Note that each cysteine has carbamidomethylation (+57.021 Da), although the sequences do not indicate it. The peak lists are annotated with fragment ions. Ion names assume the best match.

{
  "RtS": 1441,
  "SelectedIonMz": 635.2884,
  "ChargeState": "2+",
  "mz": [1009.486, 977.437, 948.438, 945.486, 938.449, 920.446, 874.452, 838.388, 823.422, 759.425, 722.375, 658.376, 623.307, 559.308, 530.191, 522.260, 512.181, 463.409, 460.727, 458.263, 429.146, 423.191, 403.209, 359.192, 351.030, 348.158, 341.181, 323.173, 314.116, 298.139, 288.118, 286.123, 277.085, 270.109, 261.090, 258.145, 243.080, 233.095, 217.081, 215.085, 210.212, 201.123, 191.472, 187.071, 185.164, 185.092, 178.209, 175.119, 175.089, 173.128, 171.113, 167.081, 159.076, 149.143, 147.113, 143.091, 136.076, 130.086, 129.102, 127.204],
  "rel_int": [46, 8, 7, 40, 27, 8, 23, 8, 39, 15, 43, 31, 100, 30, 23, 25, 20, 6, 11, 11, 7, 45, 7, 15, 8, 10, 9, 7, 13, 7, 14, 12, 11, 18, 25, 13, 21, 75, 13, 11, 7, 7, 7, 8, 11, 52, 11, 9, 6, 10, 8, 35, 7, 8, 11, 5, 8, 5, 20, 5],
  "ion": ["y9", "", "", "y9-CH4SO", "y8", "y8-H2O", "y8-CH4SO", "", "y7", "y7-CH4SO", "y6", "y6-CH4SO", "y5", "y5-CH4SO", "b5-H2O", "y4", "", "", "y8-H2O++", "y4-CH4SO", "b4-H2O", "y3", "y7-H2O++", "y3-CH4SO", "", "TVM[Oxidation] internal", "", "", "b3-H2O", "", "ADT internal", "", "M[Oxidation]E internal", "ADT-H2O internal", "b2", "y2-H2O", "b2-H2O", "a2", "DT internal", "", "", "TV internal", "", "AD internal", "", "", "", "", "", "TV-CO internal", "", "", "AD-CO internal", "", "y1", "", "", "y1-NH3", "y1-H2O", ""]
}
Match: EMADTVTVM[Oxidation]EK
Reliability: confident, 99%
Precursor error: -0.5 ppm
Share of listed intensity explained: 75%
Protein match: Amidophosphoribosyltransferase (Fjoh_1130, A5FKV7)
Location: 176-186
Taxon: Flavobacterium johnsoniae
Order not shown by the fragments: E1-M2, M9-E10

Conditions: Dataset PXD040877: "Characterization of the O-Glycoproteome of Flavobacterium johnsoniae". Organism of origin: Flavobacterium johnsoniae UW101. Conditions of this sample: strain: UW101; extract: SDS-PAGE gel bands, trypsin digest. Protease: trypsin. The instrument used was Orbitrap Fusion Lumos.